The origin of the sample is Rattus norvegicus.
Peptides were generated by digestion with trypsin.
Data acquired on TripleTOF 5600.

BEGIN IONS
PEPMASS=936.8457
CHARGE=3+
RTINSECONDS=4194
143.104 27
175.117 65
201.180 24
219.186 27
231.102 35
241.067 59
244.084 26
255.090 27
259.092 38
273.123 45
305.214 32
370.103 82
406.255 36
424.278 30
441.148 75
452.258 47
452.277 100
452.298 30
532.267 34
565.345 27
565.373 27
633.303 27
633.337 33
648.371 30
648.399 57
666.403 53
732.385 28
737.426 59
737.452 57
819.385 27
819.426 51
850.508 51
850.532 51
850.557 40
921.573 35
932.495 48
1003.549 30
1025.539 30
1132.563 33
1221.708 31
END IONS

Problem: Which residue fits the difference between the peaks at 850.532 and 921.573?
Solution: The gap equals 71.041 and corresponds to alanine (A), which has a residue mass of 71.037.

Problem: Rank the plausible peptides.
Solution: (itraq8)-FLTALAQDGVINEEALSVTELDR
How sure: 0.99
Close rivals: none close

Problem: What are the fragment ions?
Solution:
- 175.117: y1
- 532.267: y4
- 732.385: y6
- 819.426: y7
- 932.495: y8
- 1003.549: y9
- 1132.563: y10
- 452.277: b1
- 565.373: b2
- 666.403: b3
- 737.452: b4
- 850.532: b5
- 921.573: b6
- 273.123: y2-NH3
- 648.399: b3-H2O
- 424.278: a1
- 259.092: internal-EE

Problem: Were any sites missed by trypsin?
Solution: It has none.